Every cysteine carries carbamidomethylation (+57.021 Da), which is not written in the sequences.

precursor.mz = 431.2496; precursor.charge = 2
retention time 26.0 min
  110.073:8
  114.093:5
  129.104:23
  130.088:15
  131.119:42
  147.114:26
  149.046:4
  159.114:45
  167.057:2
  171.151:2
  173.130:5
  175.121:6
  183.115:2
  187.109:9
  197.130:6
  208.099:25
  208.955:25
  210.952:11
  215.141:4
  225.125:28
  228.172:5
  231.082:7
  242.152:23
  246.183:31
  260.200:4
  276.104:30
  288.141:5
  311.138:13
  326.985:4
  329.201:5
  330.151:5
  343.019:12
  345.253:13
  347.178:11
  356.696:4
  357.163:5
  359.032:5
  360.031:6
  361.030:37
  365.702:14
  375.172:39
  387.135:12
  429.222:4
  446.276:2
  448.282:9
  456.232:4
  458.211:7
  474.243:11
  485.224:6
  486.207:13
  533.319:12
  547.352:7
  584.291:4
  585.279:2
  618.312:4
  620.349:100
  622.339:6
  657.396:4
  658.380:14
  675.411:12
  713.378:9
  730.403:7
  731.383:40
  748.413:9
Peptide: LQSGMVVK
Conf.: 0.99
Mods: none | Explained intensity: 48% | Backbone bonds with an ion: 6 of 7 | Measured neutral mass: 860.485 Da
Ions assigned: 129.104 = y1-H2O; 130.088 = y1-NH3; 147.114 = y1; 225.125 = b2-NH3; 228.172 = y2-H2O; 242.152 = b2; 246.183 = y2; 276.104 = int SGM; 288.141 = int GMV; 345.253 = y3; 365.702 = y7-H2O^2; 375.172 = int SGMV; 533.319 = y5; 620.349 = y6; 730.403 = y7-H2O; 731.383 = y7-NH3; 748.413 = y7

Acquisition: The sample originates from Homo sapiens. The digest was prepared with trypsin. Fragmentation: HCD.